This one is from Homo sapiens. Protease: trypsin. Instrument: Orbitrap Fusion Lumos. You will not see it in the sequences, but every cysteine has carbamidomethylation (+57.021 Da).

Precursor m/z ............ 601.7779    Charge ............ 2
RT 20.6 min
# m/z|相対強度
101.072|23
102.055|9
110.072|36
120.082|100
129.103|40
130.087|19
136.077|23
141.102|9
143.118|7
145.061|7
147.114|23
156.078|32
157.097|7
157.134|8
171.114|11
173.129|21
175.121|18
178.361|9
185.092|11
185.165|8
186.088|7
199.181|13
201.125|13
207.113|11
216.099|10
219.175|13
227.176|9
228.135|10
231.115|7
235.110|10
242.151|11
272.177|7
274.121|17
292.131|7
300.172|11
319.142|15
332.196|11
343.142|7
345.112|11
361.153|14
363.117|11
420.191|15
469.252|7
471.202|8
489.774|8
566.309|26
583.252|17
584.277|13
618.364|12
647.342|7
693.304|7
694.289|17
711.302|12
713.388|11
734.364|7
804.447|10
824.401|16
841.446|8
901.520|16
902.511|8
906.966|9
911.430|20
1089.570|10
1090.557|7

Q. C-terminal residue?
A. That is histidine (H).

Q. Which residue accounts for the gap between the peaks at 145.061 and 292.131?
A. For a gap of 147.070, the match is phenylalanine (F), with residue mass 147.068.

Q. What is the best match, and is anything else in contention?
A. GSFSIQYTYH
Est. probability: 99%
Other possibilities: none close

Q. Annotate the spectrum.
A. immonium F 120.082 | immonium H 110.072 | y1 156.078 | immonium Y 136.077 | immonium Q 101.072 | y7 911.430 | y5-17 694.289 | b3-18 274.121 | y4 583.252 | y6 824.401 | y3 420.191 | y2 319.142 | b4-18 361.153 | b2 145.061 | b3 292.131 | y5-18 693.304

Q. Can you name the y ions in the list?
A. y1, y2, y3, y4, y6 and y7.

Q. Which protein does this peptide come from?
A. Semenogelin-1 (SEMG1, P04279), residues 61 to 70.

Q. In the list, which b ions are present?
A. b2 and b3.